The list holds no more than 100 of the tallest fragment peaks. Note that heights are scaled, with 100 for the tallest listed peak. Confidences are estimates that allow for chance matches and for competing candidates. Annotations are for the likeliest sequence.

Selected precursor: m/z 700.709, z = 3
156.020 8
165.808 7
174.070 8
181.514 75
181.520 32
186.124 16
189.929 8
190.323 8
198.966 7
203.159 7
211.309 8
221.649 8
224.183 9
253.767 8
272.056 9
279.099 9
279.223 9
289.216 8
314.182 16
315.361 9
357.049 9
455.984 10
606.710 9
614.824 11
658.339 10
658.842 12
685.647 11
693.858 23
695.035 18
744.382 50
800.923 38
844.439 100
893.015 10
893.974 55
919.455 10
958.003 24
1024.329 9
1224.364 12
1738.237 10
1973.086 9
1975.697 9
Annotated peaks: 186.124 = b2, 314.182 = b3, 614.824 = y13 2+, 658.339 = y14 2+, 658.842 = y14 2+ iso1, 693.858 = y15 2+, 695.035 = precursor-NH3 3+, 744.382 = y16 2+, 800.923 = y17 2+, 844.439 = y18 2+, 893.974 = y19 2+, 958.003 = y20 2+
Top candidate: GKQVSITASGAAPTGRPTTSGR (confidence 90%)
Formula: C86H150N30O31; Bond coverage: 8 of 21; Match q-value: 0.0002; Neutral mass: 2099.105 Da; Residues whose order the peaks leave open: G1-K2, G10-R22

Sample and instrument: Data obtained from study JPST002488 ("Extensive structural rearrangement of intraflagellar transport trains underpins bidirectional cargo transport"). Organism: Chlamydomonas reinhardtii. Recorded for this sample: strain: CC-4422 (dhc1b-3, mt+); genotype: dhc1b-3 temperature-sensitive dynein-2 heavy chain mutant; material: cilia; treatment: 34 °C for 10 hours, in situ DSSO cross-linking; medium: Tris-acetate-phosphate (TAP); extract: DSSO cross-linked peptides, size exclusion chromatography fraction; fraction: SEC C4. Proteins were cut into peptides with trypsin. The measurements were made on Orbitrap Eclipse.